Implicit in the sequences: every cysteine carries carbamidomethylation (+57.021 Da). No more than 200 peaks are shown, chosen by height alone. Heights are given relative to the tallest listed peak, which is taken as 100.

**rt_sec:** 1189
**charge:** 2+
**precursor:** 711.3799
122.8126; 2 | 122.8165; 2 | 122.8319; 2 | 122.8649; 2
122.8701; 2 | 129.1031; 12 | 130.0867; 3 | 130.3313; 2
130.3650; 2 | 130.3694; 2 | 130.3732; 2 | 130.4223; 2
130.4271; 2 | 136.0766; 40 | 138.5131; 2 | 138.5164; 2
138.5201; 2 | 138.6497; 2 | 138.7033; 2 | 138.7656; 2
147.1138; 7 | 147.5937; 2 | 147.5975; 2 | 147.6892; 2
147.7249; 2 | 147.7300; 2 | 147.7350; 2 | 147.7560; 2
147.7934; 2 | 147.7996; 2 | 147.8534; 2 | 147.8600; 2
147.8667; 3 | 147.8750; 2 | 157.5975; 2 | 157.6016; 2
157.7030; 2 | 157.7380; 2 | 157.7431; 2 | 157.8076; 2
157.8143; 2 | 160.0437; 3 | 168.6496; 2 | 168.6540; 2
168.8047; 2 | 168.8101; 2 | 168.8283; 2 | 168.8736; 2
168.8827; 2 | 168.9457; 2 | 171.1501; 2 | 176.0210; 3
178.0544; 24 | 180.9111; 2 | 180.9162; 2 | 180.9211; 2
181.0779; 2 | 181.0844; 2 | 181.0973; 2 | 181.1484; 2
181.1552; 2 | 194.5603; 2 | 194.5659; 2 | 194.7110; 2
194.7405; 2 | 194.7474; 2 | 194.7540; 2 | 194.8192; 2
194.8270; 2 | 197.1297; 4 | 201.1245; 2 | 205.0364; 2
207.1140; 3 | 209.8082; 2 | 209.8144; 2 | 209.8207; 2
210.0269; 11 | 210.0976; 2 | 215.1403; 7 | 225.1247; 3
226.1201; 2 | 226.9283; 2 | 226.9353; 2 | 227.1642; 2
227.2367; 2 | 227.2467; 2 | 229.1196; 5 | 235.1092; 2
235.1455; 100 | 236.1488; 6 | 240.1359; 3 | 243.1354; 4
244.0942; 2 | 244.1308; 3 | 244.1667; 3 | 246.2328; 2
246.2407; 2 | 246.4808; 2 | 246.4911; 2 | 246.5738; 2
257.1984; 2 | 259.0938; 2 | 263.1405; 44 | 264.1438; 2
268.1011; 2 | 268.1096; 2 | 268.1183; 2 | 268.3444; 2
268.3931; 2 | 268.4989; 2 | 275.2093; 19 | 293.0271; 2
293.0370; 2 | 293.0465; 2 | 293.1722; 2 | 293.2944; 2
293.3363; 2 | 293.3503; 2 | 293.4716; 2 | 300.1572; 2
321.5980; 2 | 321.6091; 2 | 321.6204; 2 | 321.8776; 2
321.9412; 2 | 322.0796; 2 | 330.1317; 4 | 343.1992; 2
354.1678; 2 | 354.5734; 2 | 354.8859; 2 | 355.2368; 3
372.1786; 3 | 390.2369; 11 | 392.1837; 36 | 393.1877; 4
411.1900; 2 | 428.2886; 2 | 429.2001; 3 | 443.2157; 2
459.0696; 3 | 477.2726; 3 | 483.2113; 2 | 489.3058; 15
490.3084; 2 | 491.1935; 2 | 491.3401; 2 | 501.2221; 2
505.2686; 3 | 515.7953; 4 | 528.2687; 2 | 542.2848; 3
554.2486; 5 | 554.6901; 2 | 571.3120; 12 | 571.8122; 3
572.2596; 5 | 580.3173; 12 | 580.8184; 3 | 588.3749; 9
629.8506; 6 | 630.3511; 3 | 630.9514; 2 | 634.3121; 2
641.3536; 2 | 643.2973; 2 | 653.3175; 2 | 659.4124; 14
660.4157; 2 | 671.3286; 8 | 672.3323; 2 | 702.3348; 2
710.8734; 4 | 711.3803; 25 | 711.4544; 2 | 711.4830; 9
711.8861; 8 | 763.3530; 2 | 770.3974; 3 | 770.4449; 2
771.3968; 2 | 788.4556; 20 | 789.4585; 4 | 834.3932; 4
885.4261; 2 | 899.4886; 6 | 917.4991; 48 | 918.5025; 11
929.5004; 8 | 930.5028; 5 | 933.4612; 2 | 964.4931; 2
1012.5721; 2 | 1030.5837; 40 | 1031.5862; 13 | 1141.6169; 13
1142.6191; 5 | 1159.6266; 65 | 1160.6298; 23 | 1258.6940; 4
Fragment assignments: 147.1138 (y1 +K), 275.2093 (y2 +K), 390.2369 (y3 +D), 489.3058 (y4 +V), 588.3749 (y5 +V), 659.4124 (y6 +A), 788.4556 (y7 +E), 917.4991 (y8 +E), 1030.5837 (y9 +I), 515.7953 (y9(2+)), 1159.6266 (y10 +E), 580.3173 (y10(2+)), 1258.6940 (y11 +V), 629.8506 (y11(2+)), 263.1405 (b2 +YV), 392.1837 (b3 +E), 505.2686 (b4 +I), 634.3121 (b5 +E), 763.3530 (b6 +E), 834.3932 (b7 +A), 933.4612 (b8 +V), 129.1031 (y1-H2O), 130.0867 (y1-NH3), 257.1984 (y2-H2O), 770.4449 (y7-H2O), 899.4886 (y8-H2O), 1012.5721 (y9-H2O), 1141.6169 (y10-H2O), 571.3120 (y10-H2O(2+)), 235.1455 (a2), 477.2726 (a4), 711.3803 (prec(2+)), 201.1245 (internal VE-CO), 215.1403 (internal EI-CO), 225.1247 (internal EI-H2O), 229.1196 (internal VE), 243.1354 (internal EI), 244.1308 (internal DK), 259.0938 (internal EE), 300.1572 (internal EAV), 330.1317 (internal EEA), 343.1992 (internal VDK), 354.1678 (internal EIE-H2O), 372.1786 (internal EIE), 429.2001 (internal EEAV), 443.2157 (internal IEEA), 501.2221 (internal EIEE), 136.0766 (imm Y), 236.1488 (a2 M+1), 264.1438 (b2 M+1), 393.1877 (b3 M+1), 490.3084 (y4 M+1), 571.8122 (y10-H2O(2+) M+1), 580.8184 (y10(2+) M+1), 630.3511 (y11(2+) M+1), 660.4157 (y6 M+1), 711.8861 (prec(2+) M+1), 789.4585 (y7 M+1), 918.5025 (y8 M+1), 1031.5862 (y9 M+1), 1142.6191 (y10-H2O M+1), 1160.6298 (y10 M+1)
Possible identities:
- YVEIEEAVVDKK	99%
Chemical formula: C64H104N14O22
Error: +0.2 ppm
Backbone bonds with an ion: 11 of 11
Neutral mass: 1420.745 Da

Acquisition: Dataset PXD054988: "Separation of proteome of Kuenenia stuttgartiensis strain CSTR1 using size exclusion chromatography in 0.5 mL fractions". The specimen is from Candidatus Kuenenia stuttgartensis. The sample was digested using trypsin. The mass spectrometer used was Orbitrap Fusion, with HCD as the fragmentation method.